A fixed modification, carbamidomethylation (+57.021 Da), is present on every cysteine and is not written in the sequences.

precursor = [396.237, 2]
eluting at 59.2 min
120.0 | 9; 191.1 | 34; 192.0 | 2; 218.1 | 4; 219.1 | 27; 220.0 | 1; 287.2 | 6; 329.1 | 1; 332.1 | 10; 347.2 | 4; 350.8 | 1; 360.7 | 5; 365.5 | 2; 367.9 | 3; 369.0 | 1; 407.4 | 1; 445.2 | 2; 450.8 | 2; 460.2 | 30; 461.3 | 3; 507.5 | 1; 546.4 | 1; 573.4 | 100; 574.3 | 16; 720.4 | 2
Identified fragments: 218.1 -> y2 +AK; 347.2 -> y3 +E; 460.2 -> y4 +L; 573.4 -> y5 +L; 287.2 -> y5++; 720.4 -> y6 +F; 360.7 -> y6++; 219.1 -> b2 +AF; 332.1 -> b3 +L; 445.2 -> b4 +L; 574.3 -> b5 +E; 191.1 -> a2; 120.0 -> Imm-F; 461.3 -> y4 M+1
Best hit: AFLLEAK
Assignment confidence: very strong
Chemical formula: C38H62N8O10
Bond coverage: 5 of 6
Protein's organism: Mesomycoplasma hyopneumoniae
Residues whose order the peaks leave open: A6-K7

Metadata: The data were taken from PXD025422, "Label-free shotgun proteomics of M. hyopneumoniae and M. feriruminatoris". Species listed for the study: Mesomycoplasma hyopneumoniae 232 and Mycoplasma feriruminatoris. Experimental condition: strain: 232; material: cells; medium: Hayflick medium without glucose with 0.5% sodium pyruvate; time: 48 h growth. Enzyme: trypsin. Fragmentation was carried out by CID, with LTQ Orbitrap Velos as the instrument. Fragment tolerance: 0.5 m/z.